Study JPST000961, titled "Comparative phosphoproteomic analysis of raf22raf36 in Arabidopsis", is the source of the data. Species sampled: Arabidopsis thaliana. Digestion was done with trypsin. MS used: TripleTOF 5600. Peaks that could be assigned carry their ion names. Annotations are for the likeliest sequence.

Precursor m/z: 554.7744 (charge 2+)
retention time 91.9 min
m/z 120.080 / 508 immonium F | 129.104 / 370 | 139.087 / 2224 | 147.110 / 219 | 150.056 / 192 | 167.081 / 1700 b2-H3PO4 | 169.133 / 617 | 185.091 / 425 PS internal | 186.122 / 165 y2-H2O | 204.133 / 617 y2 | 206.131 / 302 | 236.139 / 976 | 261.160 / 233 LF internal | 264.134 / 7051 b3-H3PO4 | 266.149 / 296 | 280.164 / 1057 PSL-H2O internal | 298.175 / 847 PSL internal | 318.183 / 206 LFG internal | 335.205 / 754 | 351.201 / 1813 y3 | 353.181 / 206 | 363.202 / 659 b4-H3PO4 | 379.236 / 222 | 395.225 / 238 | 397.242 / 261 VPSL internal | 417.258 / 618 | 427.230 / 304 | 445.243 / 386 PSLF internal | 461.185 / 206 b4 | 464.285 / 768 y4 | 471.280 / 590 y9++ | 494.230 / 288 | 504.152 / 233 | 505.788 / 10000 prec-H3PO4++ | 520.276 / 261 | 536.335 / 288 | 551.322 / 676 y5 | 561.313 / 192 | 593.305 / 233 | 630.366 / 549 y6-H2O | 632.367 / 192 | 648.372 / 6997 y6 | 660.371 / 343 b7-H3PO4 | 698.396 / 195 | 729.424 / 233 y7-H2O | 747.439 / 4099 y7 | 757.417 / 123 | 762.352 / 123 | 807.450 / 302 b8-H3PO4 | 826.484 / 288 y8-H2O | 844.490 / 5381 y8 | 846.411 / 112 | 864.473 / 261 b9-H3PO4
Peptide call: S[Phospho]PPVPSLFGK - near certain
Chemical formula: C49H78N11O16P; Precursor error: -2.1 ppm; Share of listed intensity explained: 83%; Backbone bonds with an ion: 8 of 9; Precursor neutral mass: 1107.534 Da